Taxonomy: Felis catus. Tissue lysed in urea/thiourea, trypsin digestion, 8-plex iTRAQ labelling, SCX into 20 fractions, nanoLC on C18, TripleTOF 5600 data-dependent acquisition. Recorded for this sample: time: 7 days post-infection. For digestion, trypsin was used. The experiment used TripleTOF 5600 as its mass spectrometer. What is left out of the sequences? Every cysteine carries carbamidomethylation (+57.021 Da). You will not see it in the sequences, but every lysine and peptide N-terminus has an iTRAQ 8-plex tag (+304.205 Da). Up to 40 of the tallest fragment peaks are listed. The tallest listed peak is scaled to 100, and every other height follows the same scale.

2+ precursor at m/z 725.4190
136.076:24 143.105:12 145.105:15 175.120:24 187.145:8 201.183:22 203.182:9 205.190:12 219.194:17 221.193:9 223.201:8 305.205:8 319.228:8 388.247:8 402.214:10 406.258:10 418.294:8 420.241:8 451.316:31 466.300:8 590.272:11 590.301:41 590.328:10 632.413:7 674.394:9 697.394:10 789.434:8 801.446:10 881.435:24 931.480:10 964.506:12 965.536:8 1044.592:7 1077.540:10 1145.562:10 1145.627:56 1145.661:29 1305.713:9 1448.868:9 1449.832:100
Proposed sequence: TLLLDGNPFR
Match confidence: fairly high, 90%
Runners-up: none found
PTMs: only the fixed ones | Monoisotopic mass: 1448.8294 Da | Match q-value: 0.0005 | Species: Felis catus | Neutral mass: 1448.823 Da
Annotation:
ion	m/z
y1 +R	175.120
y5	590.301
y9	1044.592
b1 +T	406.258
y3-17	402.214
parent	1449.832